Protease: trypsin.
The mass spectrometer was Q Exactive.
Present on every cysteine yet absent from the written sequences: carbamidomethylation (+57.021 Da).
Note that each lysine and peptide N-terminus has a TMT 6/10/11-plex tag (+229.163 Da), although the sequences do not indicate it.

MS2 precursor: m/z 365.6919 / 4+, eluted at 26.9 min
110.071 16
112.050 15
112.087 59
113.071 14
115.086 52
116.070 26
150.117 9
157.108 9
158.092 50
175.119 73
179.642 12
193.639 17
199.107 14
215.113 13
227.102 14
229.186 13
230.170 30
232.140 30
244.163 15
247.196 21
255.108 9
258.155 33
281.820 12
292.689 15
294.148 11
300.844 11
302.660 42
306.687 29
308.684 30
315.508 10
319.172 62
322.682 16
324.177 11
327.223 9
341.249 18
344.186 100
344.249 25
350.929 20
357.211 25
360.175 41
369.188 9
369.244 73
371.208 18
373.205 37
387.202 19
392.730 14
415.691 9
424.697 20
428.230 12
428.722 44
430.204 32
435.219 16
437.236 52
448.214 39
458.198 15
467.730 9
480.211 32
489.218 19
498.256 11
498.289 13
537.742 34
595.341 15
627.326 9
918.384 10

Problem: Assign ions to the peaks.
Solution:
175.119 y1 +R
232.140 y2 +G
319.172 y3 +S
448.214 y4 +E
302.660 y5++ +R
360.175 y6++ +D
424.697 y7++ +E
489.218 y8++ +E
537.742 y9++ +P
193.639 b1++ +R
306.687 b3++ +PE
371.208 b4++ +E
428.722 b5++ +D
157.108 y1-H2O
158.092 y1-NH3
215.113 y2-NH3
430.204 y4-H2O
294.148 y5-NH3++
415.691 y7-H2O++
480.211 y8-H2O++
595.341 b3-NH3
498.256 b6-NH3++
199.107 internal PE-CO
227.102 internal PE
112.087 imm. R-NH3
230.170 intact tag

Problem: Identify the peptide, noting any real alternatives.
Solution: RPEEDRESGR, very strong

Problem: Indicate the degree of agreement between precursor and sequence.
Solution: With a calculated m/z of 365.6917, the error comes to +0.5 ppm.